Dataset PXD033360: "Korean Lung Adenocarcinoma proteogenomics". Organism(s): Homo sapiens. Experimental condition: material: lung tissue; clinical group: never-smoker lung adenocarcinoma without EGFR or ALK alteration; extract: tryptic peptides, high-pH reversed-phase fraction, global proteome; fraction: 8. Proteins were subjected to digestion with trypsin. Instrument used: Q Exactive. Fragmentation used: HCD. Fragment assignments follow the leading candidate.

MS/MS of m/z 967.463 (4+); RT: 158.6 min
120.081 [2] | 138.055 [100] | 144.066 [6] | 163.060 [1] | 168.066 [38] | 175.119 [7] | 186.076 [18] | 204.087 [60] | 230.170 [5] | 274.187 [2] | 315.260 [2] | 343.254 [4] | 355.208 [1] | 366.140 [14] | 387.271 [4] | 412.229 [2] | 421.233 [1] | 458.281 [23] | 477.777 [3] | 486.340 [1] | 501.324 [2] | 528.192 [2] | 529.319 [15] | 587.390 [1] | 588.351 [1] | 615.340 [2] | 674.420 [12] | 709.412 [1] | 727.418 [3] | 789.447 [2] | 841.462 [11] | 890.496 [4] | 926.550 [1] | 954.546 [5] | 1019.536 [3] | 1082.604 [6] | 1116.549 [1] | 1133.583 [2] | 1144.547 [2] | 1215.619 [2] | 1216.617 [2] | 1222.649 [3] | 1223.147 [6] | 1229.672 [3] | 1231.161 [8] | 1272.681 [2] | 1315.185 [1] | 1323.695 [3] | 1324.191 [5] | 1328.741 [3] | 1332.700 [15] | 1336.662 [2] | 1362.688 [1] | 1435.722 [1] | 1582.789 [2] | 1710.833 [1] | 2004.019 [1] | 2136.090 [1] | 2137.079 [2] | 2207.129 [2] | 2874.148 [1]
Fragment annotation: y1 +R = 175.12, y2 +V = 274.19, y3 +L = 387.27, y4 +V = 486.34, y5 +T = 587.39, y6 +S = 674.42, y7 +D = 789.45, y8 +T = 890.50, y9 +E = 1019.54, y10 +N = 1133.58, b1 +(+229.16)-L = 343.25, b2 +D = 458.28, b3 +A = 529.32, b5 +PT = 727.42, b6 +N = 841.46, b7 +L = 954.55, b8 +Q = 1082.60, b9 +F = 1229.67, b10 +V = 1328.74, y10-NH3 = 1116.55, y11-NH3 = 1215.62, y12-NH3 = 1362.69, b5-H2O = 709.41, a1 = 315.26, a3 = 501.32, a7 = 926.55, HexNAc fragment = 138.06, HexNAc fragment = 144.07, HexNAc-2H2O = 168.07, HexNAc-H2O = 186.08, HexNAc = 204.09, HexHexNAc = 366.14, Hex2HexNAc = 528.19, Y0^2 = 1231.16, Y1^2 = 1332.70, immonium F = 120.08, intact tag = 230.17, y11-NH3 13C = 1216.62
Sequence: (+229.16)-LDAPTNLQFVNETDSTVLVR with an N-glycan of about 1404 Da, composition not settled, taking the precursor as the M+2 isotope peak
Conf.: 0.90
Observed mass: 3865.823 Da